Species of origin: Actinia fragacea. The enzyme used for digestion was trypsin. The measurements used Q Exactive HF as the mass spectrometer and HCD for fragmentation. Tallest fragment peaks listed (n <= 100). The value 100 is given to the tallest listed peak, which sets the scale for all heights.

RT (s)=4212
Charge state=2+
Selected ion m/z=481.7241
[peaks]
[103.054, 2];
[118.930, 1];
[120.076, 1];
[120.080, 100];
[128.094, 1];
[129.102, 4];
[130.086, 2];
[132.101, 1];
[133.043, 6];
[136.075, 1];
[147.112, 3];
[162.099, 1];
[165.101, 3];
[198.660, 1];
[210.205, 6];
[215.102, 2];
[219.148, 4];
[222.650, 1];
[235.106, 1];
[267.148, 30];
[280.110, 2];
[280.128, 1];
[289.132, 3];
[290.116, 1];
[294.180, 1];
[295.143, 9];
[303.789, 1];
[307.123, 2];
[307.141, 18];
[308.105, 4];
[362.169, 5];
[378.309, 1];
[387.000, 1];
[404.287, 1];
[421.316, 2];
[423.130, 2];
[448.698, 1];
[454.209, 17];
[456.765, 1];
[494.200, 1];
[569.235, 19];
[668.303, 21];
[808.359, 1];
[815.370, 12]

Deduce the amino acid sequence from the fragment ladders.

Precursor m/z 481.7241 at 2+ works out to 961.434 Da neutral mass.

y series (read from the C-terminus; start 19.018, water plus a proton):
y1 147.112: +128.094 = K
y2 307.141: +160.029 = C(+57.02)
y3 454.209: +147.068 = F
y4 569.235: +115.026 = D
y5 668.303: +99.068 = V
y6 815.370: +147.067 = F
Interval from the last y ion to the full peptide (MH+): 147.07 = F

Match = FFVDFC(cam)K, mass (calc.) = 961.437 Da.

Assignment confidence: 99%
Assignments: 120.080 = Imm-F, 129.102 = y1-H2O, 130.086 = y1-NH3, 133.043 = Imm-C(cam), 147.112 = y1, 215.102 = VD internal, 267.148 = a2, 280.110 = FC(cam)-CO internal, 289.132 = y2-H2O, 290.116 = y2-NH3, 295.143 = b2, 307.141 = y2, 308.105 = FC(cam) internal, 362.169 = FVD internal, 423.130 = DFC(cam) internal, 454.209 = y3, 569.235 = y4, 668.303 = y5, 815.370 = y6